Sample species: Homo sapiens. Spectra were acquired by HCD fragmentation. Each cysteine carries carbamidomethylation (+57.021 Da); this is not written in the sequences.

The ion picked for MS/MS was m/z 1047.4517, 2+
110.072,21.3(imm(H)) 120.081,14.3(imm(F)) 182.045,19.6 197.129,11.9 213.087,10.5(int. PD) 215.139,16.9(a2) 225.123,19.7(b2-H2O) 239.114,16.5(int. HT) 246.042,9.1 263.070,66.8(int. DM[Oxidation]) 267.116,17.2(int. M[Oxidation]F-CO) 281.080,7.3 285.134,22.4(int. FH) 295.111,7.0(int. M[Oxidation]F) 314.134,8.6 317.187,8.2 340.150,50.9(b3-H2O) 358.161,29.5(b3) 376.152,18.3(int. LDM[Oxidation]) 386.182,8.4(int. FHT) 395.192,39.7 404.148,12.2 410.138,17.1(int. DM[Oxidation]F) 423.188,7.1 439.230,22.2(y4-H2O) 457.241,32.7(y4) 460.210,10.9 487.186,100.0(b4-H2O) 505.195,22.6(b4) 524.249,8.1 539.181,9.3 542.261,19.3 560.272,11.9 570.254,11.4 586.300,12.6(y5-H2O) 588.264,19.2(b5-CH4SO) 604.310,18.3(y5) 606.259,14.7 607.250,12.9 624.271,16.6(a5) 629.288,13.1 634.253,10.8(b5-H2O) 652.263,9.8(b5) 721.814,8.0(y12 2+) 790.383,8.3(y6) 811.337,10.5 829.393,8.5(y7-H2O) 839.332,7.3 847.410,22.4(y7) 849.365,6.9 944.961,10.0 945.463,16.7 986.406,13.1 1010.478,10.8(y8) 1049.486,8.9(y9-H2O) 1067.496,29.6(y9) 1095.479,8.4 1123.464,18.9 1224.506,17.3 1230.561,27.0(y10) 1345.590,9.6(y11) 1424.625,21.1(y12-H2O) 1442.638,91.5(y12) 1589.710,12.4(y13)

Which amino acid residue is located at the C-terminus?
Leucine or isoleucine, i.e. L/I.

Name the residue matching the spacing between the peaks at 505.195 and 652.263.
The gap equals 147.068 and corresponds to phenylalanine (F), which has a residue mass of 147.068.

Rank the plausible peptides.
1. ELDM[Oxidation]FPDYGYGWFHTSL (0.99)

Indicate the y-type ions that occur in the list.
y4, y5, y6, y7, y8, y9, y10, y11, y12 and y13.

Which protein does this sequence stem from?
D-amino-acid oxidase (DAO, P14920), residues 121 to 137.

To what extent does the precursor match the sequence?
Theory gives m/z 1047.4511; the error is then +0.6 ppm.